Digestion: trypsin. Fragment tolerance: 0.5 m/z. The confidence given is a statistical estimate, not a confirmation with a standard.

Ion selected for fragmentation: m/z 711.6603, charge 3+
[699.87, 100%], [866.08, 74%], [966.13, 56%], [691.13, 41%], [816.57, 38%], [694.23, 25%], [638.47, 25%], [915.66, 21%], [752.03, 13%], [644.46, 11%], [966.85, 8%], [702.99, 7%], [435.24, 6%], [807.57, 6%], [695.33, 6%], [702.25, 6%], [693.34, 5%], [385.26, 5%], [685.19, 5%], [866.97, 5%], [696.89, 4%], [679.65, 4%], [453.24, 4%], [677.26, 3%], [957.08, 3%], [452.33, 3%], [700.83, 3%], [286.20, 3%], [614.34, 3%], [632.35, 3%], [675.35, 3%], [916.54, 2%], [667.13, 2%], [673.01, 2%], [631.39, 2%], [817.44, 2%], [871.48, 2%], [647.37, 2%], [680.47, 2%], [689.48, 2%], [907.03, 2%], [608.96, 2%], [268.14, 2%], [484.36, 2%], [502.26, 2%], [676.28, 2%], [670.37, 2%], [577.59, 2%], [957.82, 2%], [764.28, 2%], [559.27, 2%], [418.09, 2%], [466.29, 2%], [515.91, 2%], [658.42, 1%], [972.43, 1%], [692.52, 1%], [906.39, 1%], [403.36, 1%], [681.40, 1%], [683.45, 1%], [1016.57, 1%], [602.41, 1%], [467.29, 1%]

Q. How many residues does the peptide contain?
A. Peptide length = 20 residues.

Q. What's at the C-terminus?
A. Arginine, written R.

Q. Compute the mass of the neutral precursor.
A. Taking the proton mass 1.00728 off the m/z and then multiplying by 3 gives 2131.959 Da.

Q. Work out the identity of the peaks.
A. 677.26 (y6), 608.96 (y11 2+), 752.03 (y14 2+ +NGD), 816.57 (y15 2+ +E), 866.08 (y16 2+ +V), 915.66 (y17 2+ +V), 966.13 (y18 2+ +T), 644.46 (y18 3+), 631.39 (b6), 638.47 (y18-H2O 3+), 286.20 (b3-H2O), 385.26 (b4-H2O)

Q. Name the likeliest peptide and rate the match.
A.
1. TTTVVENGDVSHESQESSAR: confident

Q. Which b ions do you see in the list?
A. b6.